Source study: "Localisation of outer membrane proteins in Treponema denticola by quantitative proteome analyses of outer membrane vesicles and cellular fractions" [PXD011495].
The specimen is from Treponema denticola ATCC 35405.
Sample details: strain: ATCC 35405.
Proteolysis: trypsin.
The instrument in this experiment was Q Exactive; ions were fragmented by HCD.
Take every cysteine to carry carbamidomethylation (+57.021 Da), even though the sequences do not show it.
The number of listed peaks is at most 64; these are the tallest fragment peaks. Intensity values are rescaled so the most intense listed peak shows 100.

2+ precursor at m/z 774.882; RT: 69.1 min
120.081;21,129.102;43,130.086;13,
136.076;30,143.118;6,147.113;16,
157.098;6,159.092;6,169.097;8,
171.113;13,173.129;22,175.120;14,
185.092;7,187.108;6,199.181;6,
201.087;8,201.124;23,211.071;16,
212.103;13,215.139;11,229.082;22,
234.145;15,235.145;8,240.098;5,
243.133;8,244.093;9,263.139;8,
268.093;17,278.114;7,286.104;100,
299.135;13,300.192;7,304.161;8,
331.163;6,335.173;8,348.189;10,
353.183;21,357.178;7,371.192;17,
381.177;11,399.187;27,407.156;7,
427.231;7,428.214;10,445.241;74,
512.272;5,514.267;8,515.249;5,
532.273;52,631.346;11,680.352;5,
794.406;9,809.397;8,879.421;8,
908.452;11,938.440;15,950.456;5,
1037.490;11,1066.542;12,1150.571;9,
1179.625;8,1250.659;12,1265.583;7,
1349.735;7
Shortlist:
1. [+42.0106]-ADGLLENYVSPNSK: 80%
2. something unlisted: 20%
Neutral mass: 1547.749 Da
Explained peaks: 129.102 -> y1-H2O, 130.086 -> y1-NH3, 136.076 -> immonium Y, 143.118 -> internal-GL-CO, 147.113 -> y1, 157.098 -> internal-SP-CO, 169.097 -> internal-VS-H2O, 171.113 -> internal-GL, 185.092 -> internal-SP, 187.108 -> internal-VS, 201.087 -> a2, 211.071 -> b2-H2O, 212.103 -> internal-PN, 215.139 -> internal-LE-CO, 229.082 -> b2, 234.145 -> y2, 235.145 -> internal-YV-CO, 243.133 -> internal-LE, 244.093 -> internal-EN, 263.139 -> internal-YV, 268.093 -> b3-H2O, 278.114 -> internal-NY, 286.104 -> b3, 299.135 -> internal-SPN, 331.163 -> y3-NH3, 348.189 -> y3, 357.178 -> internal-LEN, 371.192 -> a4, 381.177 -> b4-H2O, 399.187 -> b4, 407.156 -> internal-ENY, 427.231 -> y4-H2O, 428.214 -> y4-NH3, 445.241 -> y4, 512.272 -> b5, 514.267 -> y5-H2O, 515.249 -> y5-NH3, 532.273 -> y5, 631.346 -> y6, 794.406 -> y7, 908.452 -> y8, 1037.490 -> y9, 1150.571 -> y10